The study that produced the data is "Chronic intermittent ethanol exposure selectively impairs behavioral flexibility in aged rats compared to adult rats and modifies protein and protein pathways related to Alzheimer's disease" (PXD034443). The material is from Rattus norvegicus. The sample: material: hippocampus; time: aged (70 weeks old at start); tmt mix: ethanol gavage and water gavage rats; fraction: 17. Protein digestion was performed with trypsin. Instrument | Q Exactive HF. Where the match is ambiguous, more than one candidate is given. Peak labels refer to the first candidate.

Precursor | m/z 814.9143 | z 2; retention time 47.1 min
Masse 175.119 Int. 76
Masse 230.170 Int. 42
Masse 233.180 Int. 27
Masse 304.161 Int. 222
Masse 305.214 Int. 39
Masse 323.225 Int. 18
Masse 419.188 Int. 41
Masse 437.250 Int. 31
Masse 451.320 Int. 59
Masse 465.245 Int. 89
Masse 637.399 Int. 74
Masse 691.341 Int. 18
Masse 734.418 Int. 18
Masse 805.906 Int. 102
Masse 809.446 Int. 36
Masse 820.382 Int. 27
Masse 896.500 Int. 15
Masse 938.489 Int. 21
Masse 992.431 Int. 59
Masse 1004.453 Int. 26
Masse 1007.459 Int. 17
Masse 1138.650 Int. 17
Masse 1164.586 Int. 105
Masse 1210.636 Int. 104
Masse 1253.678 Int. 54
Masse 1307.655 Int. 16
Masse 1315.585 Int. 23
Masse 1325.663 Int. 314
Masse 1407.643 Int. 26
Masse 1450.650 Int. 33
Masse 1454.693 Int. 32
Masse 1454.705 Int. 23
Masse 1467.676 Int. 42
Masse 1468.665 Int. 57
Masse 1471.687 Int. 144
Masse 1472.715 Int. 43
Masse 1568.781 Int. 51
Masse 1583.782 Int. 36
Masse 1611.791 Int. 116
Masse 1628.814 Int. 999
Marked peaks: 451.320 -> y1 +K(tmtpro); 637.399 -> y2 +W; 809.446 -> y4 +GD; 938.489 -> y5 +E; 1164.586 -> y7 +PE; 465.245 -> b1 +(tmtpro)-C(cam); 691.341 -> b3 +PE; 820.382 -> b4 +E; 992.431 -> b6 +GD; 734.418 -> y3-18; 437.250 -> a1; 805.906 -> parent-18(2+); 1628.814 -> parent; 305.214 -> tag ion
Plausible peptides:
  (tmtpro)-C(cam)PEEGDWK(tmtpro) (prob. 0.99)
Modifications: a TMTpro tag on the N-terminus, carbamidomethylation on C1 and a TMTpro tag on K8 | Molecular formula: C59[13C]14H111N13[15N]4O22S | Monoisotopic mass: 1627.8161 Da | Error: -1.3 ppm | Matched intensity: 51% | Backbone bonds with an ion: 5 of 7 | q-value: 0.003 | Protein's organism: Rattus norvegicus | Precursor neutral mass: 1627.814 Da | Termini: one end was not made by the enzyme | Order not fixed by the main ion series: P2-E3, G5-D6